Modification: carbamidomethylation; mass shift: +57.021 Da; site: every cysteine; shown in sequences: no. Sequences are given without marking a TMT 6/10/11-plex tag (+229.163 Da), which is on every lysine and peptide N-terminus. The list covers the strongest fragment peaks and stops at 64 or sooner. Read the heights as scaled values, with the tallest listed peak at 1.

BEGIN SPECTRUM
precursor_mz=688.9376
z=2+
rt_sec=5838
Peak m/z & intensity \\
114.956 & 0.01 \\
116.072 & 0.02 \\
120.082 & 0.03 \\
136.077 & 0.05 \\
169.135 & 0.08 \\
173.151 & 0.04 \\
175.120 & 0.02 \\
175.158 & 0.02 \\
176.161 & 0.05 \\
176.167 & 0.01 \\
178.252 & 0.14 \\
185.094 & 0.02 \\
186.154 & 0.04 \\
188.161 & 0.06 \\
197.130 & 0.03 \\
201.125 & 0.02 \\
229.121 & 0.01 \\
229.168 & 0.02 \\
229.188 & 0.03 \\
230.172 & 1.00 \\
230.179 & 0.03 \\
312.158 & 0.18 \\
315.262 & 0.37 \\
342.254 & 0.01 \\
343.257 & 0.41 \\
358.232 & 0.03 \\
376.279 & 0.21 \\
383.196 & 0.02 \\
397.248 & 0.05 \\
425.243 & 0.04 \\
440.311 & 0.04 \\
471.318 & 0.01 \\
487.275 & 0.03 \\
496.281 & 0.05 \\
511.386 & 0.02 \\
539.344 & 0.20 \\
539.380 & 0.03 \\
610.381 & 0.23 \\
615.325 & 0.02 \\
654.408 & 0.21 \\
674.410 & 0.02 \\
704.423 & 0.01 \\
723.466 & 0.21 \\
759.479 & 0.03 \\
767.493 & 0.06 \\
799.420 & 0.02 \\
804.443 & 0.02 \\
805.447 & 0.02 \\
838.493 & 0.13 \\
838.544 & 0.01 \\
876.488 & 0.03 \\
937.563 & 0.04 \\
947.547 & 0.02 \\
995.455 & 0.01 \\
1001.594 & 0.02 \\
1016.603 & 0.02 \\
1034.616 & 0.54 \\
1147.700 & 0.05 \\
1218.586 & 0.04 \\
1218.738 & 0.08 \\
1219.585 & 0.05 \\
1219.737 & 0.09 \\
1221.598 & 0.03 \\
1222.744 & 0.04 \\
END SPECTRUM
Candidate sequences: {"LPVDTFVK": "95%"}
Theoretical neutral mass: 1375.8481 Da; Error: +9.1 ppm; Bonds covered: 5 of 7; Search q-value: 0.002; Protein match: Putative fumarate reductase flavoprotein subunit (DSY2898, Q24TF5); Organism: Desulfitobacterium hafniense; Observed mass: 1375.861 Da
Ions assigned: 230.17 -> cleaved tag, 1034.62 -> y(7), 343.26 -> b(1), 315.26 -> a(1), 654.41 -> b(4), 376.28 -> y(1), 723.47 -> y(4), 312.16 -> internal PVD, 838.49 -> y(5), 169.14 -> internal PV-CO, 937.56 -> y(6), 440.31 -> b(2), 197.13 -> internal PV, 120.08 -> imm(F), 539.38 -> b(3), 511.39 -> a(3), 1001.59 -> b(7), 1016.60 -> y(7)-H2O

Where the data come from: Material from Desulfitobacterium hafniense DCB-2 was analysed. Sample conditions: strain: DCB-2; material: cells; extract: OFF-Gel peptide fraction; fraction: 06. Digestion enzyme: trypsin. The mass spectrometer used was Orbitrap Fusion Lumos, with HCD as the fragmentation method.